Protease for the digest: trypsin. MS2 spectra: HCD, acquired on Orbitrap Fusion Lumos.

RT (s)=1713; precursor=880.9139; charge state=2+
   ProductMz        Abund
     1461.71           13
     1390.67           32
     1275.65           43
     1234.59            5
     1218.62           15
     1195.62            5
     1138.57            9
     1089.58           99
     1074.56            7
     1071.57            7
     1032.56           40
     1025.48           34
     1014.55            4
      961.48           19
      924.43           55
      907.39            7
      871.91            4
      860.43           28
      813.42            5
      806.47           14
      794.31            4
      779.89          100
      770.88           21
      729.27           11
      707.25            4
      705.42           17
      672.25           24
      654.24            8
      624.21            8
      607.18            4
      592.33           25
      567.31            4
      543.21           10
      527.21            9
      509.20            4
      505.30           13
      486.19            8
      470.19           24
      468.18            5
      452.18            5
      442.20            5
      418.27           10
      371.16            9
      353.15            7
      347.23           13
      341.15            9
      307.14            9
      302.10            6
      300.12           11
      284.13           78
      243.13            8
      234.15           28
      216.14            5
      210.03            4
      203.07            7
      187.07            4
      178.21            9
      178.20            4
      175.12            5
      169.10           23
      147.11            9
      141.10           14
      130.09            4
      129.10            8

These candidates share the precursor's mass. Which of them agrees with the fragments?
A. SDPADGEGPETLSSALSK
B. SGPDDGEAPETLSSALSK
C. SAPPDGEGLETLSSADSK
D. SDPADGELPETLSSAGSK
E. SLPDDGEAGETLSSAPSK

A, namely SDPADGEGPETLSSALSK.

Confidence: firm
Fragment annotation:
y1-H2O: 129.10
y1-NH3: 130.09
int PA-CO: 141.10
y1: 147.11
int PA: 169.10
int AD: 187.07
b2: 203.07
y2-H2O: 216.14
y2: 234.15
int DPA: 284.13
b3: 300.12
int DGE: 302.10
int PADG: 341.15
y3: 347.23
b4-H2O: 353.15
b4: 371.16
y4: 418.27
b5-H2O: 468.18
int PADGE: 470.19
b5: 486.19
y5: 505.30
int PADGEG: 527.21
b6: 543.21
y6: 592.33
b7-H2O: 654.24
b7: 672.25
y7: 705.42
b8: 729.27
y16-H2O^2: 770.88
y16^2: 779.89
y8: 806.47
parent-H2O^2: 871.91
y10-H2O: 1014.55
y10: 1032.56
y11-H2O: 1071.57
y11: 1089.58
y12: 1218.62
y13: 1275.65
y14: 1390.67
y15: 1461.71